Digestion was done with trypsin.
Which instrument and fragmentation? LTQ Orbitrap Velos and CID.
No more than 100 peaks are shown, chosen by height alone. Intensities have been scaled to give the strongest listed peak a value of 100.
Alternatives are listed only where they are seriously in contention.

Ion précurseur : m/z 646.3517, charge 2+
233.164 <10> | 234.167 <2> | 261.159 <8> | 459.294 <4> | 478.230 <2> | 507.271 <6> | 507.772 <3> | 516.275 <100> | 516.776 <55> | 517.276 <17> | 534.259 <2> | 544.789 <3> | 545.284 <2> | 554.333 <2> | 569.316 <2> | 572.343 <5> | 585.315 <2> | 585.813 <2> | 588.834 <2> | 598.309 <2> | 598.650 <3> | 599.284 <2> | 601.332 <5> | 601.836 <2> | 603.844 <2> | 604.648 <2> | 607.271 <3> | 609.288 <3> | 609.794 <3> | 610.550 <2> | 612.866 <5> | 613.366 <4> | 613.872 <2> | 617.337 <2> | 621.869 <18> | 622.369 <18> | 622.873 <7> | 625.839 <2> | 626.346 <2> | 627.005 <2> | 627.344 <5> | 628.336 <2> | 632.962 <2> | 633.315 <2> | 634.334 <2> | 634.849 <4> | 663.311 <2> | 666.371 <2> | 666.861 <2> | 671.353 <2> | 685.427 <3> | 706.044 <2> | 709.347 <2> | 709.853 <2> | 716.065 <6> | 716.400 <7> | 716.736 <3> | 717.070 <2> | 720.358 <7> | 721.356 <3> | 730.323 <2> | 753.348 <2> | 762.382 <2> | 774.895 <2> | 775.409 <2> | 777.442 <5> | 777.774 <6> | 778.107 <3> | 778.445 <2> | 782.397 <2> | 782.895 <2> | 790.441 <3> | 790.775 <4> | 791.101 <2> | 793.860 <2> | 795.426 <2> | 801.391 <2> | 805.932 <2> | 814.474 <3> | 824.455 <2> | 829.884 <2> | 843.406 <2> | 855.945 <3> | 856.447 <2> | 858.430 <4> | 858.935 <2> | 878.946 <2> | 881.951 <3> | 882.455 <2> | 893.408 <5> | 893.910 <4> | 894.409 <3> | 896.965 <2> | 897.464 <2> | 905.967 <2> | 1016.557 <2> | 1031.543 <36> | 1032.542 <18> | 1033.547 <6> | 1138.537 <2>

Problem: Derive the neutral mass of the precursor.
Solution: 1290.689 Da [(m/z − 1.00728) × 2].

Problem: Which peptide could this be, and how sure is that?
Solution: FLPTLLQ(+0.98)MAQ(+0.98)K (confidence 0.98)

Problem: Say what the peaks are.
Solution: y4 = 478.230 | y5 = 607.271 | y6 = 720.358 | y9 = 1031.543 | y9^2 = 516.275 | b2 = 261.159 | b5 = 572.343 | b6 = 685.427 | b7 = 814.474 | y9-H2O^2 = 507.271 | b5-H2O = 554.333 | a2 = 233.164 | a2 13C = 234.167 | y9-H2O^2 13C = 507.772 | y9^2 13C = 516.776 | y9^2 13C2 = 517.276 | y6 13C = 721.356 | y9 13C = 1032.542 | y9 13C2 = 1033.547